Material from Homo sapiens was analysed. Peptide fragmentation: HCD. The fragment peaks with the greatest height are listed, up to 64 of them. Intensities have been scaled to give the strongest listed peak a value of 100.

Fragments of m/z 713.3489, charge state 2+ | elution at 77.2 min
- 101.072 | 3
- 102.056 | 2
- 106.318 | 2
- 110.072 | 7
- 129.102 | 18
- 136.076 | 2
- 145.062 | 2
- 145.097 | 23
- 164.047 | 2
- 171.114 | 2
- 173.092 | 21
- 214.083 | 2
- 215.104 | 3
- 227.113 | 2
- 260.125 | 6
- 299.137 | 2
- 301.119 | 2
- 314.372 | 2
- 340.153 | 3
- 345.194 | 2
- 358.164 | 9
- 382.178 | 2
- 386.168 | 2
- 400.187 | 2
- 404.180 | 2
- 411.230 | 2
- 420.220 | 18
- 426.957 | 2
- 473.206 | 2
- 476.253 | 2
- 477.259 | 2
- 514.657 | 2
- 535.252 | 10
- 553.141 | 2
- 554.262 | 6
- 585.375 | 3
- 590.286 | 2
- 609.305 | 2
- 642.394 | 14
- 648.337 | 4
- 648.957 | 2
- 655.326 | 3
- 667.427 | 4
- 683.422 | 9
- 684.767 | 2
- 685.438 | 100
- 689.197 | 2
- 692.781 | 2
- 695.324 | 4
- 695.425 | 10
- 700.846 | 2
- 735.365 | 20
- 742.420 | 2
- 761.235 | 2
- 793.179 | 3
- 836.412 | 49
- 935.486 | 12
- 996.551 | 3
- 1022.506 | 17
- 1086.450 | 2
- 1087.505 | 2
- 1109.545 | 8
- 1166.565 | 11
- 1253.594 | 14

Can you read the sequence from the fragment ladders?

The precursor m/z of 713.3489 at charge 2+ translates to a neutral mass of 1424.683 Da.

y series | from C-terminus | start H2O + H+ (19.018):
y(n) 420.220: +401.202 = a gap that this step does not resolve
y(n) 535.252: +115.032 = D
y(n) 648.337: +113.085 = L/I
y(n) 735.365: +87.028 = S
y(n) 836.412: +101.047 = T
y(n) 935.486: +99.074 = V
y(n) 1022.506: +87.020 = S
y(n) 1109.545: +87.039 = S
y(n) 1166.565: +57.020 = G
y(n) 1253.594: +87.029 = S
Subtracting the last y ion from MH+: 172.10 = perhaps A + T (order unknown)

Reading the b ions from the N-terminus, with a proton (1.007) as the start:
b2 173.092: +172.085 = perhaps A + T (order unknown)
b3 260.125: +87.033 = S
b5 404.180: +144.055 = perhaps G + S (order unknown)
b7 590.286: +186.106 = perhaps S + V (order unknown)

Combined: (172.085 Da)SGSSVTSLD(401.202 Da). These steps give only the mass of each gap. L stands for leucine or isoleucine, which have the same mass.

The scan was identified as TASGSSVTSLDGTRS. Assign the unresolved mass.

TA weighs 172.085, for the gap of 172.085.
GTRS weighs 401.202, for the gap of 401.202.
The whole peptide comes to 1424.674 Da, against 1424.683 measured.

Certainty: 0.99
Fragment annotation:
145.062	internal SG
145.097	a2
173.092	b2
260.125	b3
299.137	b4-H2O
345.194	y3-H2O
386.168	b5-H2O
404.180	b5
420.220	y4
473.206	b6-H2O
535.252	y5
590.286	b7
648.337	y6
735.365	y7
836.412	y8
935.486	y9
1022.506	y10
1109.545	y11
1166.565	y12
1253.594	y13